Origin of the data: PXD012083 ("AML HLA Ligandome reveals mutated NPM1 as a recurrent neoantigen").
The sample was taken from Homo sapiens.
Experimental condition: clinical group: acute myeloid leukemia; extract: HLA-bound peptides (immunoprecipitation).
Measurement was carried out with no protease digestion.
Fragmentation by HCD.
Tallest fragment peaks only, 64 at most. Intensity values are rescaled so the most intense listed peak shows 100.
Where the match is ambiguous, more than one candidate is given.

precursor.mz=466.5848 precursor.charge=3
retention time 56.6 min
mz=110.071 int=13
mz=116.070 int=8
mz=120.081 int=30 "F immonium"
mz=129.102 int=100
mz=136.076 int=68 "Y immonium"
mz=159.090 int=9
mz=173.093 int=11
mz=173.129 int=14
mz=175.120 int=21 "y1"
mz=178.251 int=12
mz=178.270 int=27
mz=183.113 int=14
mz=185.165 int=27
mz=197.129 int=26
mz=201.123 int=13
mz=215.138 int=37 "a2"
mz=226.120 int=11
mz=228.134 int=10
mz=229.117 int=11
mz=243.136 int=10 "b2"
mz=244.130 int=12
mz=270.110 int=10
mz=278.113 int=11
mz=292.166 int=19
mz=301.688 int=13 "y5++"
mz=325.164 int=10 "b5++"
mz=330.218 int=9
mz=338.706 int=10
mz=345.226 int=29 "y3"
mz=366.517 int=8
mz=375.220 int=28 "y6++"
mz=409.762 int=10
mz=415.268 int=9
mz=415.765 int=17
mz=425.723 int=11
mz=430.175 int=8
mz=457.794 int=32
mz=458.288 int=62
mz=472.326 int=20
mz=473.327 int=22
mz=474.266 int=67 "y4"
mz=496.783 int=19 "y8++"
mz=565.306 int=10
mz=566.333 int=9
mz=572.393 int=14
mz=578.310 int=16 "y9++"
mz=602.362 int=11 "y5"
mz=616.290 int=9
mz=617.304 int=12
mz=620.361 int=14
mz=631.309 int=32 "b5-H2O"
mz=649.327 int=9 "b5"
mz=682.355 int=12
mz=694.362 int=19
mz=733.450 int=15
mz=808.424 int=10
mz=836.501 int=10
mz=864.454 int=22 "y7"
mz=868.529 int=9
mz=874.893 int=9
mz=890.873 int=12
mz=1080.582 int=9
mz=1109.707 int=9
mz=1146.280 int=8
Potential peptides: {"ELYKDFKELGR": "secure, 99%"}
Mods: none
Molecular formula: C64H100N16O19
Matched intensity: 35%
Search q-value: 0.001
Source protein: HBS1-like protein (HBS1L, Q9Y450)
Protein's organism: Homo sapiens
Neutral mass: 1396.733 Da
Residues the ladder does not order: E1-L2, L9-G10